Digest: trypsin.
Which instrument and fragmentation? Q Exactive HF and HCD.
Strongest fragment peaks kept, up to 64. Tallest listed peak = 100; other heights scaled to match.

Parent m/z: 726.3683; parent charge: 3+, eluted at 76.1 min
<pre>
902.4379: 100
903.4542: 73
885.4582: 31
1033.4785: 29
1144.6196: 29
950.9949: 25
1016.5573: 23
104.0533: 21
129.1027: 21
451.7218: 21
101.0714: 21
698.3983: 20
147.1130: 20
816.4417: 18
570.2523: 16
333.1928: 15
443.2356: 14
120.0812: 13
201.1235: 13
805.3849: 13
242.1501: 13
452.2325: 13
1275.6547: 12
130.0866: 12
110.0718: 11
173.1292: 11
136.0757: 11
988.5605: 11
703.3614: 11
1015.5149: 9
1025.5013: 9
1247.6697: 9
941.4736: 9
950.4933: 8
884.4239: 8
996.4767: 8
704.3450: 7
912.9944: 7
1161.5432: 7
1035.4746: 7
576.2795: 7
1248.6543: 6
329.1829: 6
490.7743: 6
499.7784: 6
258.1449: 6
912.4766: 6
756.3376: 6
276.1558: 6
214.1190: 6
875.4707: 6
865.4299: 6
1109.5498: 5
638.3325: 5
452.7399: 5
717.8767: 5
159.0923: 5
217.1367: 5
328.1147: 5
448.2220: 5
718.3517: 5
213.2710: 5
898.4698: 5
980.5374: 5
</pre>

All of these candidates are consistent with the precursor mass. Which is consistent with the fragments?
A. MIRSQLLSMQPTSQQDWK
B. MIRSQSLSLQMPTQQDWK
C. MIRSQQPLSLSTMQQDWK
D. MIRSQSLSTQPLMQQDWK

B, that is, MIRSQSLSLQMPTQQDWK.

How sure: 99%
Fragment assignments: 101.0714 is Q immonium | 104.0533 is M immonium | 129.1027 is y1-H2O | 130.0866 is y1-NH3 | 147.1130 is y1 | 159.0923 is W immonium | 201.1235 is b3^2 | 217.1367 is a2 | 242.1501 is internal LQ | 329.1829 is internal QSL | 333.1928 is y2 | 443.2356 is b8-H2O^2 | 448.2220 is y3 | 451.7218 is y7^2 | 499.7784 is b9-H2O^2 | 570.2523 is internal PTQQD | 576.2795 is y4 | 638.3325 is b11^2 | 703.3614 is b6 | 704.3450 is y5 | 756.3376 is internal PTQQDW | 805.3849 is y6 | 816.4417 is b7 | 865.4299 is b15^2 | 884.4239 is y7-H2O | 885.4582 is b8-H2O | 902.4379 is y7 | 988.5605 is a9 | 1016.5573 is b9 | 1033.4785 is y8 | 1144.6196 is b10 | 1161.5432 is y9 | 1247.6697 is a11 | 1275.6547 is b11